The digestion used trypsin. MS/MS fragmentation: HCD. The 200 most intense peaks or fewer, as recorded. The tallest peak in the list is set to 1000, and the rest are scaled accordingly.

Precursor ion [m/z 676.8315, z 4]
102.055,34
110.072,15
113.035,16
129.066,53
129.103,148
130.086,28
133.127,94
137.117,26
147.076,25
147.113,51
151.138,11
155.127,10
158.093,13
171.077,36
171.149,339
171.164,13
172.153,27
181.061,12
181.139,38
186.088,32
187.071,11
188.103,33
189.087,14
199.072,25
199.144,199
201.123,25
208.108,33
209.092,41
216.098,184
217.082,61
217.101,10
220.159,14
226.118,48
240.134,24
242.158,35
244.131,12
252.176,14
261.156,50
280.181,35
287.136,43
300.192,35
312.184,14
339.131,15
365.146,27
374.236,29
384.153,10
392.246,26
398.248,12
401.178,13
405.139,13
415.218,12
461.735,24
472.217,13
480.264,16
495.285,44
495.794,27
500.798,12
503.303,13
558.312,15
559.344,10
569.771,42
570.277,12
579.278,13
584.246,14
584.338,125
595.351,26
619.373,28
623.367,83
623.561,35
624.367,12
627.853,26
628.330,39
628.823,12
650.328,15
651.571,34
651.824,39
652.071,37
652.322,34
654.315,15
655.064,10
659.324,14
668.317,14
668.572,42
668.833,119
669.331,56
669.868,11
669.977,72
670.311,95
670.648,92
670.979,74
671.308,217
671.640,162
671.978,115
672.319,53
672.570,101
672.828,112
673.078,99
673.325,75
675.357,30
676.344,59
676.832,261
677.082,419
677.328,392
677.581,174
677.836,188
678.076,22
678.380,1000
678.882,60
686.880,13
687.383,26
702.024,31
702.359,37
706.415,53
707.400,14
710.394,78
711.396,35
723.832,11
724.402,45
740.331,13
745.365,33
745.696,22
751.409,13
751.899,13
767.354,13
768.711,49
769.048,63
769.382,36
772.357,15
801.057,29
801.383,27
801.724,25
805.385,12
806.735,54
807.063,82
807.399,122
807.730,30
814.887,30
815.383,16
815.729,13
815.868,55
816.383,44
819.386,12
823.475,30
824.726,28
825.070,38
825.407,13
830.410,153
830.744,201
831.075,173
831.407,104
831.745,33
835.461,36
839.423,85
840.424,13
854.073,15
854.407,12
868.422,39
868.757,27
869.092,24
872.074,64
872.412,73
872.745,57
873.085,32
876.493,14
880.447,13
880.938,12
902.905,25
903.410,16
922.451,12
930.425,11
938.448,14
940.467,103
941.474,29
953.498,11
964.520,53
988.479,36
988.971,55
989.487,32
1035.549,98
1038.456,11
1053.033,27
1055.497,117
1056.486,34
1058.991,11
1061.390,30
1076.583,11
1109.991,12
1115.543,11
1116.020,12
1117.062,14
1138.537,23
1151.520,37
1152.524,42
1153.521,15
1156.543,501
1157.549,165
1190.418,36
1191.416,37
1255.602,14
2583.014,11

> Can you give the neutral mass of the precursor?
2703.297 Da = 4 × (m/z − 1.00728).

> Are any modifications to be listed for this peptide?
Nope.

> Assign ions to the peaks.
- imm E, 102.055
- y1-H2O, 129.103
- y1-NH3, 130.086
- y1, 147.113
- a2, 188.103
- b2-NH3, 199.072
- b2, 216.098
- b2 isotope, 217.101
- y2-NH3, 244.131
- y2, 261.156
- b3, 287.136
- y3, 374.236
- b4-NH3, 384.153
- b4, 401.178
- b5, 472.217
- y9(2+), 500.798
- y10(2+), 558.312
- y23(4+), 651.571
- y23(4+) isotope, 651.824
- y23(4+) 2nd isotope, 652.071
- y23(4+) 3rd isotope, 652.322
- y17(3+), 659.324
- parent-NH3(4+), 672.570
- parent(4+), 676.832
- parent(4+) isotope, 677.082
- parent(4+) 2nd isotope, 677.328
- parent(4+) 3rd isotope, 677.581
- y12(2+), 686.880
- y18(3+), 702.024
- y18(3+) isotope, 702.359
- y13(2+), 751.409
- y20(3+), 768.711
- y20(3+) isotope, 769.048
- y20(3+) 2nd isotope, 769.382
- y21(3+), 806.735
- y21(3+) isotope, 807.063
- y21(3+) 2nd isotope, 807.399
- y21(3+) 3rd isotope, 807.730
- b8, 830.410
- b8 isotope, 831.407
- y23(3+), 868.422
- y23(3+) isotope, 868.757
- y23(3+) 2nd isotope, 869.092
- y15(2+), 880.447
- y17(2+), 988.479
- y19(2+), 1117.062

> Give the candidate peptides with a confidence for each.
1. TNANAEKTDEEEKEDRAAQSLLNK, 99%